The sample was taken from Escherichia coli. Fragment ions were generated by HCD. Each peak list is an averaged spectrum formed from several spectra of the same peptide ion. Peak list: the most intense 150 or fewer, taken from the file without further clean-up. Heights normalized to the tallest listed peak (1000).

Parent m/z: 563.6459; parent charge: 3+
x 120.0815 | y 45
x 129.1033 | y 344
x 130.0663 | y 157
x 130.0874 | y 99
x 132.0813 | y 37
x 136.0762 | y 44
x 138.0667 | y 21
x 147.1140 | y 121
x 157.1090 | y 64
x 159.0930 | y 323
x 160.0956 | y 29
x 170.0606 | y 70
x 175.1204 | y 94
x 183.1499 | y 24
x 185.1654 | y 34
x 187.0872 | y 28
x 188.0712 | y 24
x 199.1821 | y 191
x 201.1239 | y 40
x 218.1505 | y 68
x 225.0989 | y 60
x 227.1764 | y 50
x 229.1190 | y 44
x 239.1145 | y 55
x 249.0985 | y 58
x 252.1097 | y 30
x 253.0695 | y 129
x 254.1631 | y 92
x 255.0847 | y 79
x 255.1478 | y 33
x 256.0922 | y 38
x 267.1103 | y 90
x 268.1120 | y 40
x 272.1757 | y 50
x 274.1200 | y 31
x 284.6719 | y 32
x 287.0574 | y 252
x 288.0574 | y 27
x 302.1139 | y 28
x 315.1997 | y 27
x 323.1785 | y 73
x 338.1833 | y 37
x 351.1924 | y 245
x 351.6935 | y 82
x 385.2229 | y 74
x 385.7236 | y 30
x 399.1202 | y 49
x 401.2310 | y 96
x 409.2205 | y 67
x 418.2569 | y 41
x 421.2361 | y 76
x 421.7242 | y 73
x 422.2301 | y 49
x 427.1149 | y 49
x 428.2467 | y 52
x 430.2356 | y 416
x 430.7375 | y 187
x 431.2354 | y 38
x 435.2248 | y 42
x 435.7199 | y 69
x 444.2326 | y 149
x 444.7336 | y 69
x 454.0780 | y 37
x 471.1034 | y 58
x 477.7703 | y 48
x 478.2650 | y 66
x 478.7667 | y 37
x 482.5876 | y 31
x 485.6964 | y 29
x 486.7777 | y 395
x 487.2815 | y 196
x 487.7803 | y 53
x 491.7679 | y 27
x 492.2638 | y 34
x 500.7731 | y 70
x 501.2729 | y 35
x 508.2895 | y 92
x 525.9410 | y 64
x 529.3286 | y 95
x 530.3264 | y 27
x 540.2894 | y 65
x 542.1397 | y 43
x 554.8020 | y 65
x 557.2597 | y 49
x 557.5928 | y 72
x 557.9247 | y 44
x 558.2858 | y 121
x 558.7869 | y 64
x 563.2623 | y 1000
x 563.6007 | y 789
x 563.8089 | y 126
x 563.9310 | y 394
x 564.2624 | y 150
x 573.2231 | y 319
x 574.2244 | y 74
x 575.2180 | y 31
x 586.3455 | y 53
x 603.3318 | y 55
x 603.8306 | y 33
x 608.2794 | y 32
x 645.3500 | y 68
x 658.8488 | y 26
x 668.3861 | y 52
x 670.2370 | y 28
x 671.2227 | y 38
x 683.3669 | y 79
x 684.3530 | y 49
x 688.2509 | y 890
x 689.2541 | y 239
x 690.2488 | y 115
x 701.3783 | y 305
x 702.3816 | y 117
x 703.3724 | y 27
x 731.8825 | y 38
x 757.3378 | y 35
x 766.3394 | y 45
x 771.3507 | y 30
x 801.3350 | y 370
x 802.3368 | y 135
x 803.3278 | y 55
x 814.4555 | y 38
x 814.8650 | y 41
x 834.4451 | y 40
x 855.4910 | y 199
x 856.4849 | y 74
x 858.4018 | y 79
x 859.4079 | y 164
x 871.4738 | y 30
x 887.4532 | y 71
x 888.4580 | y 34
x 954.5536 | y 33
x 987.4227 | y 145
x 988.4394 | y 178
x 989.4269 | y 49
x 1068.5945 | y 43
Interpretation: LIEQHNVPLHVAYR, 0.90
Mods: none | Formula: C77H121N23O20 | Monoisotopic mass: 1687.9158 Da | Backbone bonds with an ion: 10 of 13
Fragment assignments: 175.1204 y1, 338.1833 y2, 409.2205 y3, 508.2895 y4, 645.3500 y5, 323.1785 y5(2+), 855.4910 y7, 428.2467 y7(2+), 954.5536 y8, 1068.5945 y9, 603.3318 y10(2+), 731.8825 y12(2+), 227.1764 b2, 834.4451 b7, 157.1090 y1-H2O, 658.8488 y11-NH3(2+), 199.1821 a2, 136.0762 Imm-Y, 603.8306 y10(2+) isotope, 856.4849 y7 isotope